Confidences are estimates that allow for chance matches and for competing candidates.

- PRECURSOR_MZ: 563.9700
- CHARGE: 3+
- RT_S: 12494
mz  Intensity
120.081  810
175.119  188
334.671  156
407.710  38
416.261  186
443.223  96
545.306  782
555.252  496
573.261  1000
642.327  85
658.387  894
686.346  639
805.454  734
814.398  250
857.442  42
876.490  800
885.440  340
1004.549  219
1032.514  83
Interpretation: RDEATIQAFLEQLR (50%); alternatively RDEATIQAFIEQLR (50%)
The I/L forms fit the peaks equally well.
Precursor neutral mass: 1688.888 Da
Assigned peaks (top candidate): y1+ = 175.12, y3+ = 416.26, y4+ = 545.31, y5+ = 658.39, y6+ = 805.45, y7+ = 876.49, y8+ = 1004.55, b5+ = 573.26, b6+ = 686.35, b7+ = 814.40, b7++ = 407.71, b8+ = 885.44, b8++ = 443.22, b9+ = 1032.51, b5-H2O+ = 555.25, b6-H2O++ = 334.67, a8+ = 857.44, immonium F = 120.08

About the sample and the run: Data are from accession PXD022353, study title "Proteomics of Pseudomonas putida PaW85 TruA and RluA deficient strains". Sample species: Pseudomonas putida KT2440. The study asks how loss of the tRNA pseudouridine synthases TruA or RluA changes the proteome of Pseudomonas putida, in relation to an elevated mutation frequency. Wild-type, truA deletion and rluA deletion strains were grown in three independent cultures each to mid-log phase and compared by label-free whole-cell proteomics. The sample: strain: PaW85 (KT2440 isogenic); material: whole cells; genotype: wild type; medium: M9 glucose + casamino acids; time: mid-log phase. The protease here was trypsin. Instrument for these spectra: LTQ Orbitrap XL.